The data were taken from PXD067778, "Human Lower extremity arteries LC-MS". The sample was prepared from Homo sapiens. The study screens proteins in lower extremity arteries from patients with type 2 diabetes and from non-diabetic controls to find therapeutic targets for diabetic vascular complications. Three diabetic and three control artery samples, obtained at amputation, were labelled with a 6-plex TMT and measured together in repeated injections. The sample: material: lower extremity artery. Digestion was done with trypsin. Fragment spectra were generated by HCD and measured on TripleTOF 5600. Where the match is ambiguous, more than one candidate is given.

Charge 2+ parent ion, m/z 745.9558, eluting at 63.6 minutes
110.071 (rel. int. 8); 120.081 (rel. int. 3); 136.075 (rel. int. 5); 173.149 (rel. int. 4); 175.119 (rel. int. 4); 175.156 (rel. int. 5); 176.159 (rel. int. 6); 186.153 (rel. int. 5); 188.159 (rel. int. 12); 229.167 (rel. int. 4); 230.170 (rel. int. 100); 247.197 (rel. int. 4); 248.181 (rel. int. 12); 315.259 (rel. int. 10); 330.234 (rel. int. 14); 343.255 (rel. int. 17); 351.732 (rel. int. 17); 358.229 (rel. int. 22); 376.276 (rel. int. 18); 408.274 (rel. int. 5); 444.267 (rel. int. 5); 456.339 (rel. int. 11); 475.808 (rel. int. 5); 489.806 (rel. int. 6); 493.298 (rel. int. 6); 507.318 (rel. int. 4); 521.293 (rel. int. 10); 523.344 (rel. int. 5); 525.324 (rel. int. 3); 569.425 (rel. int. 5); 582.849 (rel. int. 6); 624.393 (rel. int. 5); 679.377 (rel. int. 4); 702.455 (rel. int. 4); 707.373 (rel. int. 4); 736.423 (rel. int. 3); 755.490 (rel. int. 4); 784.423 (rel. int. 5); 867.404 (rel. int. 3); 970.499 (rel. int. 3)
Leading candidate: [TMT6plex]-ILIADTQMK[TMT6plex], almost certain, 99%
Calculated monoisotopic mass: 1489.8944 Da | Share of listed intensity explained: 46% | Backbone bonds with an ion: 6 of 8 | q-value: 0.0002 | Source protein: Titin (TTN, Q8WZ42) | Protein positions: 26566-26574 | Precursor neutral mass: 1489.897 Da
Identified fragments:
110.071 (rel. int. 8) [?]; 120.081 (rel. int. 3) [?]; 136.075 (rel. int. 5) [?]; 173.149 (rel. int. 4) [?]; 175.119 (rel. int. 4) [?]; 175.156 (rel. int. 5) [?]; 176.159 (rel. int. 6) [?]; 186.153 (rel. int. 5) [?]; 188.159 (rel. int. 12) [?]; 229.167 (rel. int. 4) [?]; 230.170 (rel. int. 100) [whole tag]; 247.197 (rel. int. 4) [?]; 248.181 (rel. int. 12) [?]; 315.259 (rel. int. 10) [a1]; 330.234 (rel. int. 14) [?]; 343.255 (rel. int. 17) [b1]; 351.732 (rel. int. 17) [?]; 358.229 (rel. int. 22) [?]; 376.276 (rel. int. 18) [y1]; 408.274 (rel. int. 5) [?]; 444.267 (rel. int. 5) [?]; 456.339 (rel. int. 11) [b2]; 475.808 (rel. int. 5) [?]; 489.806 (rel. int. 6) [?]; 493.298 (rel. int. 6) [?]; 507.318 (rel. int. 4) [y2]; 521.293 (rel. int. 10) [?]; 523.344 (rel. int. 5) [?]; 525.324 (rel. int. 3) [?]; 569.425 (rel. int. 5) [b3]; 582.849 (rel. int. 6) [?]; 624.393 (rel. int. 5) [?]; 679.377 (rel. int. 4) [?]; 702.455 (rel. int. 4) [?]; 707.373 (rel. int. 4) [?]; 736.423 (rel. int. 3) [y4]; 755.490 (rel. int. 4) [b5]; 784.423 (rel. int. 5) [?]; 867.404 (rel. int. 3) [?]; 970.499 (rel. int. 3) [?]
Another precursor seems to contribute: [TMT6plex]-QYWC[Carbamidomethyl]TFK[TMT6plex]/2 at m/z 745.90, with b2 521.29, y2 523.34, y3 624.39, b3 707.37, y4 784.42, b4 867.40, y5 970.50